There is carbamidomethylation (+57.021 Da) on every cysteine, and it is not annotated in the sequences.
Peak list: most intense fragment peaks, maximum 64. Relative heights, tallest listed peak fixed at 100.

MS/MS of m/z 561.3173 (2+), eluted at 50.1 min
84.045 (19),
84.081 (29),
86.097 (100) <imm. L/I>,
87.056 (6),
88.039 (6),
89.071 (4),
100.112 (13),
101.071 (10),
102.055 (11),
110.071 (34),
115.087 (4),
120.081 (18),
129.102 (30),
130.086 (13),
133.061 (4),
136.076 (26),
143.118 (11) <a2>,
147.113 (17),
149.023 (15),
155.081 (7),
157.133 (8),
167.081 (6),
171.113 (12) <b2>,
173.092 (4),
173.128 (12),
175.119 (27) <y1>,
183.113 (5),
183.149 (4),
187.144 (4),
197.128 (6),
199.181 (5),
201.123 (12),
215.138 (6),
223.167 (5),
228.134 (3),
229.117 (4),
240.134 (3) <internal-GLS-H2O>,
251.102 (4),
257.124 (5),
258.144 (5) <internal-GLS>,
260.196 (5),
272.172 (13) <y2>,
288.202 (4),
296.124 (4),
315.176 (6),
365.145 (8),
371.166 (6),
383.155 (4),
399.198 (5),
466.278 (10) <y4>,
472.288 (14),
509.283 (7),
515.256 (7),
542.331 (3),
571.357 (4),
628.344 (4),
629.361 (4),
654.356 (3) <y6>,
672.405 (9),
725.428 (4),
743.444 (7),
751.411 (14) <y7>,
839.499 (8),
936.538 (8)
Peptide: LGLSPSTPPPR
Confidence: 85%
Other contenders: ANPPLSPANIK (confidence 10%)
Different peptides fit this precursor.
Error: -3.6 ppm | Protein match: Polypeptide N-acetylgalactosaminyltransferase (A0A3Q0KBU6) | Position in protein: 169-179 | Organism: Schistosoma mansoni | Observed mass: 1120.620 Da | Order not shown by the fragments: L1-G2, L3-S4, S6-T7

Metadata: Derived from Schistosoma mansoni. Conditions of this sample: material: male head; time: adult, 45 days after mouse infection; sex: male. Protease for the digest: trypsin.